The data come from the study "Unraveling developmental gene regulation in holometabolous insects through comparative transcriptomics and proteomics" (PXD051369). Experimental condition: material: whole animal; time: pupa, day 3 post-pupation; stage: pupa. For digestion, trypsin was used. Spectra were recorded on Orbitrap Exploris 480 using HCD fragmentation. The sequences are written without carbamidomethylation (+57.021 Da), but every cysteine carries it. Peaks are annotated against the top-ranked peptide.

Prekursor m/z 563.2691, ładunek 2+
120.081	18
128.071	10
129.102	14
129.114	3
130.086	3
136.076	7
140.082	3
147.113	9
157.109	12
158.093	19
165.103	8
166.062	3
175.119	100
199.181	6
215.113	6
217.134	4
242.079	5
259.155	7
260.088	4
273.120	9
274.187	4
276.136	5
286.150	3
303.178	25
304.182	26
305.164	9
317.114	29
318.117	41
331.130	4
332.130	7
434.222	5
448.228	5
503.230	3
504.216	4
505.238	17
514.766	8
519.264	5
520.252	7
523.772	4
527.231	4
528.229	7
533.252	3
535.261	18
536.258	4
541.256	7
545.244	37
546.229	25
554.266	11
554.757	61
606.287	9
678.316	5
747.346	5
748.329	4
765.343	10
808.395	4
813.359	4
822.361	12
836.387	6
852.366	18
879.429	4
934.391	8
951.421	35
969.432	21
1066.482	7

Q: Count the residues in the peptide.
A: It has 10 residues.

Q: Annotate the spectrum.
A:
| m/z | ion |
|---|---|
| 175.119 | y1 +R |
| 606.287 | y6 |
| 822.361 | y8 +SE |
| 969.432 | y9 +F |
| 304.182 | b2 +RF |
| 520.252 | b4 +SE |
| 678.316 | b6 +GT |
| 765.343 | b7 +S |
| 836.387 | b8 +A |
| 951.421 | b9 +D |
| 157.109 | y1-H2O |
| 158.093 | y1-NH3 |
| 273.120 | y2-NH3 |
| 503.230 | b4-NH3 |
| 747.346 | b7-H2O |
| 748.329 | b7-NH3 |
| 934.391 | b9-NH3 |
| 129.114 | a1 |
| 808.395 | a8 |
| 554.266 | precursor-H2O(2+) |
| 554.757 | precursor-NH3(2+) |
| 120.081 | imm. F |

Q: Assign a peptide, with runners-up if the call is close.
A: RFSEGTSADR 99%

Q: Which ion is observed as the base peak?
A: m/z 175.119 is due to y1, that is, the last residue (R), charge 1+.

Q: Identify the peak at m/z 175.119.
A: m/z 175.119 corresponds to y1, i.e. the last residue (R), charge 1+.

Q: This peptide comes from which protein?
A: 26S proteasome regulatory ATPase subunit 10B (733024, Q1HPL0), residues 249 to 258.